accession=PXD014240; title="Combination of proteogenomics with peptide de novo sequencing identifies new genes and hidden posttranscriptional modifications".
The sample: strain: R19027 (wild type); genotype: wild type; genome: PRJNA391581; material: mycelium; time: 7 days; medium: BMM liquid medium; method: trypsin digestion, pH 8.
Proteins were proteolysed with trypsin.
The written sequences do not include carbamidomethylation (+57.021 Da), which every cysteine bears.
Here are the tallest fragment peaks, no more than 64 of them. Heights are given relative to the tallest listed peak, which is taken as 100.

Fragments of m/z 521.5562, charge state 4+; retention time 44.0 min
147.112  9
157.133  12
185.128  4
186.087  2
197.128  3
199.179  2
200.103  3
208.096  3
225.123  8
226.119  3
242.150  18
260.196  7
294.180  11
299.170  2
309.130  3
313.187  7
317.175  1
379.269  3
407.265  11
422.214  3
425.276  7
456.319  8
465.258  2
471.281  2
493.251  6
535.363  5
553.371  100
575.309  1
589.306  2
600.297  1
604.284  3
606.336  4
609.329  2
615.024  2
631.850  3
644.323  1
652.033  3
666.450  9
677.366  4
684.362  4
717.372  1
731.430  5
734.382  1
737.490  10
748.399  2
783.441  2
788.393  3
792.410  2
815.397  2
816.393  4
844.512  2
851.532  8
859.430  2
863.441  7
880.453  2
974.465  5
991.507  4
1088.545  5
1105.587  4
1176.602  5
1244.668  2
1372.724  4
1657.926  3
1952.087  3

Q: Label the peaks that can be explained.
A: 147.112 y1 +K; 260.196 y2 +I; 456.319 y4 +PV; 553.371 y5 +P; 666.450 y6 +I; 737.490 y7 +A; 851.532 y8 +N; 1657.926 y16; 242.150 b2 +IQ; 313.187 b3 +A; 734.382 b7; 1952.087 y19-H2O; 225.123 b2-NH3; 717.372 b7-NH3; 157.133 internal AI-CO; 185.128 internal AI; 186.087 internal NA; 197.128 internal PV; 200.103 internal QA; 294.180 internal PPV; 299.170 internal NAI; 309.130 internal GNH; 407.265 internal IPPV; 422.214 internal IGNH

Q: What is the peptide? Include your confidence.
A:
#1 IQAIGNHLAADKNAIPPVIK - high, 99%

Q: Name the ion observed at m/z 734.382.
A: m/z 734.382 is identified as b7, representing the first 7 residues (IQAIGNH), charge 1+.

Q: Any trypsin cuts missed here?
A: 1 (after K12).

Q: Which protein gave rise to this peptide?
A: Uncharacterized protein (SMACR_04100, A0A8S8ZIG9), residues 9 to 28.

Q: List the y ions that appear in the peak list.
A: y1, y2, y4, y5, y6, y7, y8 and y16.